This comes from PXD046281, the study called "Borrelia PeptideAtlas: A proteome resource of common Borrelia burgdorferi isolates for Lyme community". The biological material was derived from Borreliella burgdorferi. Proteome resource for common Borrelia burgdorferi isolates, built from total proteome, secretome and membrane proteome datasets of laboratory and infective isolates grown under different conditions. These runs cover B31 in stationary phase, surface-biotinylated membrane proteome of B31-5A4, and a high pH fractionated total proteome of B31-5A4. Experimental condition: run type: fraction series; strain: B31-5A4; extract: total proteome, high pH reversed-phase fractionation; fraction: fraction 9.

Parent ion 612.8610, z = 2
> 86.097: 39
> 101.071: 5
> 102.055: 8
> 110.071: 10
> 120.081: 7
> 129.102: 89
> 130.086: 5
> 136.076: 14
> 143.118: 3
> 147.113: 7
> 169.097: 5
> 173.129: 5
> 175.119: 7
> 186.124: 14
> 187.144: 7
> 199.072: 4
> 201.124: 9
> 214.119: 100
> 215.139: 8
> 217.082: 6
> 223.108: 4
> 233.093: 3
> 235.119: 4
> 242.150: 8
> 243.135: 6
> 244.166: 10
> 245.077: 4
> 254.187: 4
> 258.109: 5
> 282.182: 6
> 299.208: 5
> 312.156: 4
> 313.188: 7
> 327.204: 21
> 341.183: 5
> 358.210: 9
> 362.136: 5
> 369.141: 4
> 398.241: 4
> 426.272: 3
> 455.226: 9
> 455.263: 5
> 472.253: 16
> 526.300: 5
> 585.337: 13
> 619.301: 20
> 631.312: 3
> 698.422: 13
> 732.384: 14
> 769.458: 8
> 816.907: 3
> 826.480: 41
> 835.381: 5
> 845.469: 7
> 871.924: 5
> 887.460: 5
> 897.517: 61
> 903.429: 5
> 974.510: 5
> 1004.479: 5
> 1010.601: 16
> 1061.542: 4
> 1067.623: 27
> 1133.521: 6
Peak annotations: no assignments
Call: no confident match